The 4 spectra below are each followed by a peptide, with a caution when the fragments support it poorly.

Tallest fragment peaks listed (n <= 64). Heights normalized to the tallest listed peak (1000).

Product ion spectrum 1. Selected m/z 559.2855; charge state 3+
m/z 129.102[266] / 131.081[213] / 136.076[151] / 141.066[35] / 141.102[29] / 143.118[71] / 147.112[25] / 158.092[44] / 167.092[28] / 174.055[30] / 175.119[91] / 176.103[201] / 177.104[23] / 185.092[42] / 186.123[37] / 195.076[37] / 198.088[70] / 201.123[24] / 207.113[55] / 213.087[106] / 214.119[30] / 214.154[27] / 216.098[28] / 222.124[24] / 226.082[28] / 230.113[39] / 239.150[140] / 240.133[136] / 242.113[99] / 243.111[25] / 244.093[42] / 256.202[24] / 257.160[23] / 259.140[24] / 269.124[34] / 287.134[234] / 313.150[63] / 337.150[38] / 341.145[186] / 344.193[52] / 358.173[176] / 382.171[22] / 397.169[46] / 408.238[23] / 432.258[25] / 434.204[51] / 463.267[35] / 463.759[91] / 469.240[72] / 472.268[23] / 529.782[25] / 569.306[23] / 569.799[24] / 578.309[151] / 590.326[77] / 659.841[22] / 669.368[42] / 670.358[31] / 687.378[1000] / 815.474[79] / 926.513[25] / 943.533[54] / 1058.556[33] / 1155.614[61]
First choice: (+57.02)-TQAYPDQKPGTSGLR
How sure: leaning, 70%
Interpreted peaks: 175.119 y1, 432.258 y4, 590.326 y6, 687.378 y7, 344.193 y7 2+, 815.474 y8, 408.238 y8 2+, 943.533 y9, 472.268 y9 2+, 1058.556 y10, 529.782 y10 2+, 1155.614 y11, 578.309 y11 2+, 659.841 y12 2+, 287.134 b2, 358.173 b3, 158.092 y1-NH3, 669.368 y7-H2O, 670.358 y7-NH3, 926.513 y9-NH3, 463.267 y9-H2O 2+, 463.759 y9-NH3 2+, 569.306 y11-H2O 2+, 569.799 y11-NH3 2+, 269.124 b2-H2O, 341.145 b3-NH3, 131.081 a1, 259.140 a2, 185.092 int(PD-CO), 213.087 int(PD), 216.098 int(DQ-CO), 244.093 int(DQ), 257.160 int(QK), 469.240 int(PDQK), 136.076 immonium Y

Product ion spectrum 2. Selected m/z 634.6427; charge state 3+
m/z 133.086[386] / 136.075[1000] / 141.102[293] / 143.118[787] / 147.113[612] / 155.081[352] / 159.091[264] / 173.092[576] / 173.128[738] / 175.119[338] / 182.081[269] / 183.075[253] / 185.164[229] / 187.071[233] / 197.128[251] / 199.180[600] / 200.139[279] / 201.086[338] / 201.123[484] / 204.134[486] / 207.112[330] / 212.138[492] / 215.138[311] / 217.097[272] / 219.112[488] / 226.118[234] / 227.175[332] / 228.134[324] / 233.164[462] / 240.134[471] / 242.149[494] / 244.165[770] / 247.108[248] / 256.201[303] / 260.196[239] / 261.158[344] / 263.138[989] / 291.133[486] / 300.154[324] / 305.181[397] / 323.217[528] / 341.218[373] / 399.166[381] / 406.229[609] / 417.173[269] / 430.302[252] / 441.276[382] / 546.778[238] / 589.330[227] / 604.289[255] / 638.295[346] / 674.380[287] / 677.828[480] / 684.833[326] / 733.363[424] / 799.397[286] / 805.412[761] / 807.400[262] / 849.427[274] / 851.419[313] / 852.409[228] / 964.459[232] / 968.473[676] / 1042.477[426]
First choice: no peptide assigned

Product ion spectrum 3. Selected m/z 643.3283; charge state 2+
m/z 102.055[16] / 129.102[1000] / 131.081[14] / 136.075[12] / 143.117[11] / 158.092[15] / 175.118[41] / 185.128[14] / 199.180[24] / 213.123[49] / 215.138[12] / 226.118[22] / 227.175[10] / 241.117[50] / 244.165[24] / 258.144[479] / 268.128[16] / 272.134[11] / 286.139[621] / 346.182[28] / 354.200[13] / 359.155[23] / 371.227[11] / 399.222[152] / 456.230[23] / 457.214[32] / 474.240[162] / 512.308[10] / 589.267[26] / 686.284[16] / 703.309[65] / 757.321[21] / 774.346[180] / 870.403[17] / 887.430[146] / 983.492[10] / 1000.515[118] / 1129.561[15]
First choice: (+57.02)-VEIIANDQGNR
How sure: fairly confident, 85%
Molecular formula: C52H88N18O20
Monoisotopic mass: 1284.6422 Da
Precursor mass error: -0.1 ppm
Explained intensity: 93%
Interpreted peaks: 175.118 y1, 346.182 y3, 474.240 y4, 589.267 y5, 703.309 y6, 774.346 y7, 887.430 y8, 1000.515 y9, 1129.561 y10, 286.139 b2, 399.222 b3, 512.308 b4, 158.092 y1-NH3, 272.134 y2-NH3, 456.230 y4-H2O, 457.214 y4-NH3, 686.284 y6-NH3, 757.321 y7-NH3, 870.403 y8-NH3, 983.492 y9-NH3, 268.128 b2-H2O, 129.102 a1, 258.144 a2, 371.227 a3, 185.128 int(IA), 199.180 int(II-CO), 227.175 int(II), 102.055 immonium E

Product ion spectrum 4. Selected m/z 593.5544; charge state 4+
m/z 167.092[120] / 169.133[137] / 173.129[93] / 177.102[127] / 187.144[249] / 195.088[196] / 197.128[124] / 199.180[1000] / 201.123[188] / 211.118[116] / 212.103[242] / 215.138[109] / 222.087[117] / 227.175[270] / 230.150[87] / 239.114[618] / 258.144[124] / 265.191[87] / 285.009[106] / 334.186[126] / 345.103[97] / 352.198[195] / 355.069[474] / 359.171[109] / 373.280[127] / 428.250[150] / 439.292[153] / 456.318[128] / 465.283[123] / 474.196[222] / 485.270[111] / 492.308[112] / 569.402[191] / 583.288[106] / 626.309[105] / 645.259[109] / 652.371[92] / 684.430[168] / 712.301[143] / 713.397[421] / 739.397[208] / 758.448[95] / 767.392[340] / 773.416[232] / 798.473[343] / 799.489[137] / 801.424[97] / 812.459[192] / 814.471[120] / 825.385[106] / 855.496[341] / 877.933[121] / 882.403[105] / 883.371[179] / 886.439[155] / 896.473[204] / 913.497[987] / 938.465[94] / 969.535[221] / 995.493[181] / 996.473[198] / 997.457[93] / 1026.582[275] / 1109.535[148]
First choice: unknown

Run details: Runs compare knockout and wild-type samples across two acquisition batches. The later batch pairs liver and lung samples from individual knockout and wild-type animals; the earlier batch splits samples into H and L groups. Proteins were proteolysed with trypsin. How were the ions fragmented? By HCD.